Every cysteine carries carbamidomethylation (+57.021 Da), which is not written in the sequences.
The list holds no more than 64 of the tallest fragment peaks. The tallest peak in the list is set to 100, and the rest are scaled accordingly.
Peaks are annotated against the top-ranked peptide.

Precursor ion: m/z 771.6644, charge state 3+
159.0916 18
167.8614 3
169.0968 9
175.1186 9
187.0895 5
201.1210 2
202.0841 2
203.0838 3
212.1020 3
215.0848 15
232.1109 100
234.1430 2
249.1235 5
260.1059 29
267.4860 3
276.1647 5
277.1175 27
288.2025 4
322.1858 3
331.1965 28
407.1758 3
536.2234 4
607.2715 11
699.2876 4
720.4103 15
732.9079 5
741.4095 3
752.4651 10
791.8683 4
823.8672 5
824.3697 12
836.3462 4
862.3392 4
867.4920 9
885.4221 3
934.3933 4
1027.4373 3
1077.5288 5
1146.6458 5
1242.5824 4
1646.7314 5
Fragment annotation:
234.1430 → y2 +SK
331.1965 → y3 +P
607.2715 → y5 +M(ox)E
836.3462 → y7 +ND
1077.5288 → y9 +KL
1646.7314 → y14
823.8672 → y14 2+
1027.4373 → y17 2+ +FEM
260.1059 → b2 +CV
407.1758 → b3 +F
536.2234 → b4 +E
791.8683 → y14-CH4SO 2+
232.1109 → a2
212.1020 → PN internal
249.1235 → FE-CO internal
277.1175 → FE internal
Suggested sequence: CVFEMPNENDKLNDM(ox)EPSK
Probability correct: 99%
Share of listed intensity explained: 60%
Bond coverage: 9 of 18
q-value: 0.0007
Residues whose order the peaks leave open: C1-V2, P6-D10, K11-L12, N13-D14, M15-E16, S18-K19

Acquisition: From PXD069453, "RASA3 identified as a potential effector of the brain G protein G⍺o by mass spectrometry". Biological source: Mus musculus. Sample conditions: material: whole brain lysate immunoprecipitate; treatment: anti-Gαo IP, GTPγS; dose: 100 µM nucleotide; extract: gel plug in-gel tryptic digest. Digestion enzyme: trypsin. For these measurements the instrument was Q Exactive Plus.